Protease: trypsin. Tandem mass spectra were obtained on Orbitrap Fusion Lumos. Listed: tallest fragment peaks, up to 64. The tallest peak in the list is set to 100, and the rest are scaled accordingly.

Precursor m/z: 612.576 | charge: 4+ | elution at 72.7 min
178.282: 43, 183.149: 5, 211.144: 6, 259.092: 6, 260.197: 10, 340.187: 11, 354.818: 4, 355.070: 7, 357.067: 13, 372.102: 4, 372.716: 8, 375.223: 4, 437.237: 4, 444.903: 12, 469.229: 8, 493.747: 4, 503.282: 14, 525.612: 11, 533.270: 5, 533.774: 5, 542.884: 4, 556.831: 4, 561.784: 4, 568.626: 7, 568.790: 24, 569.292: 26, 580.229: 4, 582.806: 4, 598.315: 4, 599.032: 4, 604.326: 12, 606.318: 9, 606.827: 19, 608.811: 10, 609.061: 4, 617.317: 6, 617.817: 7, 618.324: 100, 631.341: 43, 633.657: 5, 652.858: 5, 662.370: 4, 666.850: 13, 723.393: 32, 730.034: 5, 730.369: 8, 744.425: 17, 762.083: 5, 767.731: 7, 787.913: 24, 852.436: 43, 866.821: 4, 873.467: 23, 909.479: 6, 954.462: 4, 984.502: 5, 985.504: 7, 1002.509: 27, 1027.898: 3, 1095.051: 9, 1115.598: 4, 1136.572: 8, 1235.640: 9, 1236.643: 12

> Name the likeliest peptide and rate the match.
YKRPEDYLAVPLEELQQDIK
ID confidence: confident
Alternative assignments: none

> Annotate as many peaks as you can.
183.149: int PL-CO
211.144: int PL
259.092: int EE
260.197: y2
340.187: int PLE
372.716: y6++
375.223: y3
437.237: y7++
444.903: b11+++
469.229: int PLEE
503.282: y4
525.612: b13+++
533.270: b8++
533.774: b8++ 13C
568.626: b14+++
568.790: b9++
569.292: b9++ 13C
598.315: y10-NH3++
606.318: b15+++
606.827: y10++
618.324: b10++
631.341: y5
666.850: b11++
723.393: b12++
730.034: b18+++
730.369: b18+++ 13C
744.425: y6
762.083: y19+++
767.731: b19+++
787.913: b13++
852.436: b14++
873.467: y7
984.502: y8-H2O
1002.509: y8
1115.598: y9
1136.572: b9
1235.640: b10
1236.643: b10 13C